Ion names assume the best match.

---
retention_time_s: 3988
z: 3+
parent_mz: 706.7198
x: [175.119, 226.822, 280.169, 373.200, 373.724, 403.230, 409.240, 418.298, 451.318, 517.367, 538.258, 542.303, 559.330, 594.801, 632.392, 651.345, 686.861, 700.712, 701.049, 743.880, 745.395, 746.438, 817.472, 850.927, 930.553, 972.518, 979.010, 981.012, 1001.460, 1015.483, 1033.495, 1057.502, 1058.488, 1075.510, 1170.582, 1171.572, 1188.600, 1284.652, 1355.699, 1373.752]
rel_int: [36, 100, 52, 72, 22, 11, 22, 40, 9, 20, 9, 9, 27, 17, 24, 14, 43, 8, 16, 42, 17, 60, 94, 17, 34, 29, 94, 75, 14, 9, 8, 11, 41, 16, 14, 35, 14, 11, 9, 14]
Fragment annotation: b5 (817.472); y6^2 (373.200); b4 (746.438); y4^2 (280.169); y13^2 (686.861); y14^2 (743.880); y10-NH3 (1058.488); b1 (418.298); y1 (175.119); y11-NH3 (1171.572); b6 (930.553); b16^2 (972.518); y4 (559.330); b3 (632.392); b2 (517.367); y11^2 (594.801); y16^2 (850.927); y6 (745.395); y10 (1075.510); parent-NH3^3 (701.049); y12^2 (651.345); y9-NH3 (1001.460); y11 (1188.600); y11-H2O (1170.582); b11 (1373.752); y3 (403.230); y12-NH3 (1284.652); y10-H2O (1057.502); y4-NH3 (542.303); y13-NH3 (1355.699); y10^2 (538.258); parent-H2O^3 (700.712)
Peptide: (+304.21)-LVN(+0.98)NAILGGTDADRVER
Estimated confidence: high
Runners-up: none found
Modifications: a TMTpro tag on the N-terminus and deamidation on N3
Elemental formula: C83[13C]7H153N25[15N]2O31
Theoretical neutral mass: 2117.1401 Da
Precursor mass error: -1.2 ppm
Share of listed intensity explained: 72%
Backbone bonds with an ion: 11 of 16
Protein: Pyruvate dehydrogenase E1 component (ace, Q6MQR6)
Taxon: Bdellovibrio bacteriovorus
Order not shown by the fragments: G8-D11, A12-D13, V15-E16

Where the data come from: Enzymatic digestion was performed using trypsin. For these measurements the instrument was Orbitrap Fusion Lumos.